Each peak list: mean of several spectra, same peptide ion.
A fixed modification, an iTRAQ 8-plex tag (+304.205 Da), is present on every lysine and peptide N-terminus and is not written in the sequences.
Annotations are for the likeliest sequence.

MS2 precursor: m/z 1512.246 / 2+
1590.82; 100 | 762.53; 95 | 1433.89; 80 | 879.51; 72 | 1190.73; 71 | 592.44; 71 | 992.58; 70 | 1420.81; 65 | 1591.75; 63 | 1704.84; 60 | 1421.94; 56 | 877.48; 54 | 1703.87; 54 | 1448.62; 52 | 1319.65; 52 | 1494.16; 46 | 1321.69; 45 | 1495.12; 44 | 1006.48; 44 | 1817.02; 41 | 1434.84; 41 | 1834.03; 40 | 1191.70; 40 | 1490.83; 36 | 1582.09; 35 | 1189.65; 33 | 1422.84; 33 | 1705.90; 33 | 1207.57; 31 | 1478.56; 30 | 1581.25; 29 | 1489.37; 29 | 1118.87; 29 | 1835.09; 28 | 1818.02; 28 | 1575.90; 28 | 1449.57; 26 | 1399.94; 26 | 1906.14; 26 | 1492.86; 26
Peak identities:
  762.53 y6
  877.48 y7
  1006.48 y8
  1190.73 y10
  1319.65 y11
  1448.62 y12
  1590.82 y14
  1703.87 y15
  1817.02 y16
  592.44 b3
  879.51 b6
  992.58 b7
  1207.57 b10
  1433.89 b12
  1575.90 b14
  1834.03 b16
  1189.65 b10-H2O
  1191.70 y10 isotope
  1434.84 b12 isotope
  1449.57 y12 isotope
  1591.75 y14 isotope
  1704.84 y15 isotope
  1818.02 y16 isotope
  1835.09 b16 isotope
Best hit: ATDTGEIGSALLAAEEAIEDVEETER
Probability correct: 0.90
Not ruled out: none
Modifications: only the fixed ones
Monoisotopic mass: 3022.4773 Da
Explained intensity: 68%
Protein match: Probable plastid-lipid-associated protein 2, chloroplastic (PAP2, O49629)
Location: 60-85
Taxon: Arabidopsis thaliana
Order taken from the database: A1-D3, T4-E6, G8-A10, A17-I18, V21-R26

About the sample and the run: Organism(s): Arabidopsis thaliana. Fragmentation type: CID. Fragment masses are of low resolution, good to about 0.5 m/z.